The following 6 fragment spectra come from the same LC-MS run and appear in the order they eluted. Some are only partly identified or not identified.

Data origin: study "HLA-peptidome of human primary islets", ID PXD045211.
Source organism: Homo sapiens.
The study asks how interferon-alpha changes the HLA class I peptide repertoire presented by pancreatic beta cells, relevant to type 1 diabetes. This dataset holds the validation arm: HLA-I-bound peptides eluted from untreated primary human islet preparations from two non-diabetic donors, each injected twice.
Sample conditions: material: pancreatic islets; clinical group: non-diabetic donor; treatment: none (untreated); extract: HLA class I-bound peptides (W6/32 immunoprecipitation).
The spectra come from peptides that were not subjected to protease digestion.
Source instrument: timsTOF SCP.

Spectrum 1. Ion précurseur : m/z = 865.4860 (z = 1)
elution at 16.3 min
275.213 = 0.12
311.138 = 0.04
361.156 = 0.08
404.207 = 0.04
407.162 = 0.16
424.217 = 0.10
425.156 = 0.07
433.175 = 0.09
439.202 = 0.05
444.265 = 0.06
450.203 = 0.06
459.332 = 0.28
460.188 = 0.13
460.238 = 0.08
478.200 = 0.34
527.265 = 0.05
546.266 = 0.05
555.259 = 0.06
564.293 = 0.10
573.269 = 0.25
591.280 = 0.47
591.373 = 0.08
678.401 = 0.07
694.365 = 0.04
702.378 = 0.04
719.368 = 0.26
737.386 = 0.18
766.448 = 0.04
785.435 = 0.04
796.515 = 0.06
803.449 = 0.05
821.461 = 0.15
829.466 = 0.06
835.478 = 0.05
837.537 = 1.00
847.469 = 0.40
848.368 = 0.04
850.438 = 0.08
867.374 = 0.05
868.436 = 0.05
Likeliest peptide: QYDALKK (moderate, 70%); else TSSMALKK (very low, 15%)
The fragments do not clearly separate these candidates.
Measured neutral mass: 864.479 Da
Fragment matches, assuming the first:
275.213 = 0.12 [y2]
311.138 = 0.04 [none]
361.156 = 0.08 [none]
404.207 = 0.04 [none]
407.162 = 0.16 [b3]
424.217 = 0.10 [none]
425.156 = 0.07 [none]
433.175 = 0.09 [none]
439.202 = 0.05 [none]
444.265 = 0.06 [none]
450.203 = 0.06 [a4]
459.332 = 0.28 [y4]
460.188 = 0.13 [b4-H2O]
460.238 = 0.08 [none]
478.200 = 0.34 [b4]
527.265 = 0.05 [none]
546.266 = 0.05 [none]
555.259 = 0.06 [none]
564.293 = 0.10 [none]
573.269 = 0.25 [b5-H2O]
591.280 = 0.47 [b5]
591.373 = 0.08 [none]
678.401 = 0.07 [none]
694.365 = 0.04 [none]
702.378 = 0.04 [none]
719.368 = 0.26 [b6]
737.386 = 0.18 [none]
766.448 = 0.04 [none]
785.435 = 0.04 [none]
796.515 = 0.06 [none]
803.449 = 0.05 [none]
821.461 = 0.15 [none]
829.466 = 0.06 [none]
835.478 = 0.05 [none]
837.537 = 1.00 [none]
847.469 = 0.40 [precursor-H2O]
848.368 = 0.04 [none]
850.438 = 0.08 [none]
867.374 = 0.05 [none]
868.436 = 0.05 [none]

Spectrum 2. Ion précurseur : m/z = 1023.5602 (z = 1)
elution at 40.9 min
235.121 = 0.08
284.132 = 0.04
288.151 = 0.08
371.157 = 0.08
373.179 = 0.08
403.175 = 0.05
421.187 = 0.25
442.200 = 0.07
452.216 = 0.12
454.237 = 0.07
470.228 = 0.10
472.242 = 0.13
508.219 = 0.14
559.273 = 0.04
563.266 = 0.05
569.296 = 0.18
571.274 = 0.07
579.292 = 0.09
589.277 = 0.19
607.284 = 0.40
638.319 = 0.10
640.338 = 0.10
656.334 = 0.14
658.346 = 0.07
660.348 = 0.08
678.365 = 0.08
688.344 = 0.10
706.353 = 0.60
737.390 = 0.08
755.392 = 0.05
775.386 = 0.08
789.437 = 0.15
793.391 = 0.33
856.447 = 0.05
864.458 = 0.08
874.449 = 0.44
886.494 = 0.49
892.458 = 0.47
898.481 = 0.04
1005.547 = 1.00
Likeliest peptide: HPADSVVSVL (very high, 99%)
Formula: C45H74N12O15
Measured neutral mass: 1022.553 Da
Fragment matches:
235.121 = 0.08 [b2]
284.132 = 0.04 [none]
288.151 = 0.08 [none]
371.157 = 0.08 [int. PADS]
373.179 = 0.08 [int. ADSV]
403.175 = 0.05 [none]
421.187 = 0.25 [b4]
442.200 = 0.07 [none]
452.216 = 0.12 [none]
454.237 = 0.07 [none]
470.228 = 0.10 [int. PADSV]
472.242 = 0.13 [none]
508.219 = 0.14 [b5]
559.273 = 0.04 [none]
563.266 = 0.05 [none]
569.296 = 0.18 [int. PADSVV]
571.274 = 0.07 [none]
579.292 = 0.09 [a6]
589.277 = 0.19 [b6-H2O]
607.284 = 0.40 [b6]
638.319 = 0.10 [none]
640.338 = 0.10 [none]
656.334 = 0.14 [none]
658.346 = 0.07 [none]
660.348 = 0.08 [none]
678.365 = 0.08 [a7]
688.344 = 0.10 [b7-H2O]
706.353 = 0.60 [b7]
737.390 = 0.08 [none]
755.392 = 0.05 [none]
775.386 = 0.08 [b8-H2O]
789.437 = 0.15 [y8]
793.391 = 0.33 [b8]
856.447 = 0.05 [none]
864.458 = 0.08 [a9]
874.449 = 0.44 [b9-H2O]
886.494 = 0.49 [y9]
892.458 = 0.47 [b9]
898.481 = 0.04 [none]
1005.547 = 1.00 [precursor-H2O]

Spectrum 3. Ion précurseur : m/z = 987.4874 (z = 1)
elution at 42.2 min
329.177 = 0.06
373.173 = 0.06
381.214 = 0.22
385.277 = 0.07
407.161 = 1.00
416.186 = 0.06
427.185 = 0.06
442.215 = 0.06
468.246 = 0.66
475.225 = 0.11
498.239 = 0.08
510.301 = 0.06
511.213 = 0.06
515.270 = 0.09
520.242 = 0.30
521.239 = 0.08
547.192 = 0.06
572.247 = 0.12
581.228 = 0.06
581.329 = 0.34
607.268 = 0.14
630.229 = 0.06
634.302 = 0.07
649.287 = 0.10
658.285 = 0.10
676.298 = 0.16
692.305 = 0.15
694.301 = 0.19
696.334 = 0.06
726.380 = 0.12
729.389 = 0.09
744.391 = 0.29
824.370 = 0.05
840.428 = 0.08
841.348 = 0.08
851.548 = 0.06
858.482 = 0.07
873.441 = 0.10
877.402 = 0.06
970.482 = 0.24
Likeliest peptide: NEYLSSFK (very high, 99%)
Formula: C45H66N10O15
Measured neutral mass: 986.480 Da
Fragment matches:
329.177 = 0.06 [none]
373.173 = 0.06 [none]
381.214 = 0.22 [y3]
385.277 = 0.07 [none]
407.161 = 1.00 [b3]
416.186 = 0.06 [none]
427.185 = 0.06 [none]
442.215 = 0.06 [none]
468.246 = 0.66 [y4]
475.225 = 0.11 [none]
498.239 = 0.08 [none]
510.301 = 0.06 [none]
511.213 = 0.06 [none]
515.270 = 0.09 [none]
520.242 = 0.30 [b4]
521.239 = 0.08 [b4 iso1]
547.192 = 0.06 [none]
572.247 = 0.12 [none]
581.228 = 0.06 [none]
581.329 = 0.34 [y5]
607.268 = 0.14 [b5]
630.229 = 0.06 [none]
634.302 = 0.07 [none]
649.287 = 0.10 [none]
658.285 = 0.10 [none]
676.298 = 0.16 [b6-H2O]
692.305 = 0.15 [none]
694.301 = 0.19 [b6]
696.334 = 0.06 [none]
726.380 = 0.12 [y6-H2O]
729.389 = 0.09 [none]
744.391 = 0.29 [y6]
824.370 = 0.05 [none]
840.428 = 0.08 [none]
841.348 = 0.08 [none]
851.548 = 0.06 [none]
858.482 = 0.07 [none]
873.441 = 0.10 [y7]
877.402 = 0.06 [none]
970.482 = 0.24 [none]

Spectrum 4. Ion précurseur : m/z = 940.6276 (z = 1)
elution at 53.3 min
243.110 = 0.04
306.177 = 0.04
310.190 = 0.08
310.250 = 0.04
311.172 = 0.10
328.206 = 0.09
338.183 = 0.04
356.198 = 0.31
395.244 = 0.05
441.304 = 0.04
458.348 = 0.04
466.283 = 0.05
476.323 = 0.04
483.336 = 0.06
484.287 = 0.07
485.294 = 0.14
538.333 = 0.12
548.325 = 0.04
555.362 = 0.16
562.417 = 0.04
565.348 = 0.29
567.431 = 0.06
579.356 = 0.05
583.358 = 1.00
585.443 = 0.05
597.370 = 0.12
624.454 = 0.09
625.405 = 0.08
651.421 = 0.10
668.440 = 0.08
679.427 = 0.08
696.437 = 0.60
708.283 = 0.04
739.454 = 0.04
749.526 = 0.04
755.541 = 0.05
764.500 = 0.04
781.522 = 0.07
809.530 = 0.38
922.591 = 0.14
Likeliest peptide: ANGIKVLLI (very high, 99%)
Formula: C44H81N11O11
Measured neutral mass: 939.620 Da
Fragment matches:
243.110 = 0.04 [b3]
306.177 = 0.04 [none]
310.190 = 0.08 [none]
310.250 = 0.04 [none]
311.172 = 0.10 [none]
328.206 = 0.09 [none]
338.183 = 0.04 [b4-H2O]
356.198 = 0.31 [b4]
395.244 = 0.05 [none]
441.304 = 0.04 [none]
458.348 = 0.04 [none]
466.283 = 0.05 [b5-H2O]
476.323 = 0.04 [none]
483.336 = 0.06 [none]
484.287 = 0.07 [b5]
485.294 = 0.14 [none]
538.333 = 0.12 [none]
548.325 = 0.04 [none]
555.362 = 0.16 [a6]
562.417 = 0.04 [none]
565.348 = 0.29 [b6-H2O]
567.431 = 0.06 [none]
579.356 = 0.05 [none]
583.358 = 1.00 [b6]
585.443 = 0.05 [y5]
597.370 = 0.12 [none]
624.454 = 0.09 [none]
625.405 = 0.08 [none]
651.421 = 0.10 [none]
668.440 = 0.08 [a7]
679.427 = 0.08 [b7-NH3]
696.437 = 0.60 [b7]
708.283 = 0.04 [none]
739.454 = 0.04 [none]
749.526 = 0.04 [none]
755.541 = 0.05 [y7]
764.500 = 0.04 [none]
781.522 = 0.07 [a8]
809.530 = 0.38 [b8]
922.591 = 0.14 [precursor-H2O]

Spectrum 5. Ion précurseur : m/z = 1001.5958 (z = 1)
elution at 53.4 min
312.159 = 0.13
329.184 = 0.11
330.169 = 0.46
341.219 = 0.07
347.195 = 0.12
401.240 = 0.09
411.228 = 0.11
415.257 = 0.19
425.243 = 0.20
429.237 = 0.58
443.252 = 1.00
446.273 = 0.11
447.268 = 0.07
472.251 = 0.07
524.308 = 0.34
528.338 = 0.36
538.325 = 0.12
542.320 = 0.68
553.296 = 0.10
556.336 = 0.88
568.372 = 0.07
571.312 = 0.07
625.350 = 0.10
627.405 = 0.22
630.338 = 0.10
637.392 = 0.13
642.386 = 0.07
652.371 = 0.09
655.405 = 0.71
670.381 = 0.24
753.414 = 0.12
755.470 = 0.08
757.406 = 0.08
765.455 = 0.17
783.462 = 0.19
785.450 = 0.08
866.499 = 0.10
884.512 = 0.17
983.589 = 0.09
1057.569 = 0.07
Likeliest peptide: IISELVQTV (very high, 99%)
Formula: C45H80N10O15
Measured neutral mass: 1000.589 Da
Fragment matches:
312.159 = 0.13 [int. ISE-H2O]
329.184 = 0.11 [y3-H2O]
330.169 = 0.46 [int. ISE]
341.219 = 0.07 [int. LVQ]
347.195 = 0.12 [y3]
401.240 = 0.09 [none]
411.228 = 0.11 [none]
415.257 = 0.19 [a4]
425.243 = 0.20 [b4-H2O]
429.237 = 0.58 [y4-NH3]
443.252 = 1.00 [b4]
446.273 = 0.11 [none]
447.268 = 0.07 [none]
472.251 = 0.07 [none]
524.308 = 0.34 [none]
528.338 = 0.36 [a5]
538.325 = 0.12 [b5-H2O]
542.320 = 0.68 [y5-NH3]
553.296 = 0.10 [none]
556.336 = 0.88 [b5]
568.372 = 0.07 [none]
571.312 = 0.07 [none]
625.350 = 0.10 [none]
627.405 = 0.22 [a6]
630.338 = 0.10 [none]
637.392 = 0.13 [b6-H2O]
642.386 = 0.07 [none]
652.371 = 0.09 [none]
655.405 = 0.71 [b6]
670.381 = 0.24 [y6-H2O]
753.414 = 0.12 [none]
755.470 = 0.08 [a7]
757.406 = 0.08 [y7-H2O]
765.455 = 0.17 [b7-H2O]
783.462 = 0.19 [b7]
785.450 = 0.08 [none]
866.499 = 0.10 [b8-H2O]
884.512 = 0.17 [b8]
983.589 = 0.09 [precursor-H2O]
1057.569 = 0.07 [none]

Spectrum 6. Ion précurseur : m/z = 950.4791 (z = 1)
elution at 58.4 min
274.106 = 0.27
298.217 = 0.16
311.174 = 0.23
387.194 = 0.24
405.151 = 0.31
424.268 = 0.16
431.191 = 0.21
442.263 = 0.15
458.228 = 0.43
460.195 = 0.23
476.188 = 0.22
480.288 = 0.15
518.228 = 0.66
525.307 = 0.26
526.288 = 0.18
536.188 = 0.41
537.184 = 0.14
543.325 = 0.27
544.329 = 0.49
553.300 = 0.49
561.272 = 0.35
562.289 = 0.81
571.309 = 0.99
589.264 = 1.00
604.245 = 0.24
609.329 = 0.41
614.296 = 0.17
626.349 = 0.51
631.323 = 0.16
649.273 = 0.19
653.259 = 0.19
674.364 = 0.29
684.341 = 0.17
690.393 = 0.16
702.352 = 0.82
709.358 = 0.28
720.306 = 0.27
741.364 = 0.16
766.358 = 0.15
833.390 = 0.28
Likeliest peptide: ALLSGEMMV (very high, 99%)
Formula: C40H71N9O13S2
Measured neutral mass: 949.472 Da
Fragment matches:
274.106 = 0.27 [int. SGE]
298.217 = 0.16 [b3]
311.174 = 0.23 [none]
387.194 = 0.24 [int. LSGE]
405.151 = 0.31 [int. SGEM]
424.268 = 0.16 [b5-H2O]
431.191 = 0.21 [none]
442.263 = 0.15 [b5]
458.228 = 0.43 [none]
460.195 = 0.23 [none]
476.188 = 0.22 [none]
480.288 = 0.15 [none]
518.228 = 0.66 [none]
525.307 = 0.26 [none]
526.288 = 0.18 [none]
536.188 = 0.41 [none]
537.184 = 0.14 [none]
543.325 = 0.27 [none]
544.329 = 0.49 [none]
553.300 = 0.49 [b6-H2O]
561.272 = 0.35 [none]
562.289 = 0.81 [none]
571.309 = 0.99 [b6]
589.264 = 1.00 [none]
604.245 = 0.24 [none]
609.329 = 0.41 [none]
614.296 = 0.17 [none]
626.349 = 0.51 [none]
631.323 = 0.16 [none]
649.273 = 0.19 [none]
653.259 = 0.19 [y6]
674.364 = 0.29 [a7]
684.341 = 0.17 [b7-H2O]
690.393 = 0.16 [none]
702.352 = 0.82 [b7]
709.358 = 0.28 [none]
720.306 = 0.27 [none]
741.364 = 0.16 [none]
766.358 = 0.15 [y7]
833.390 = 0.28 [b8]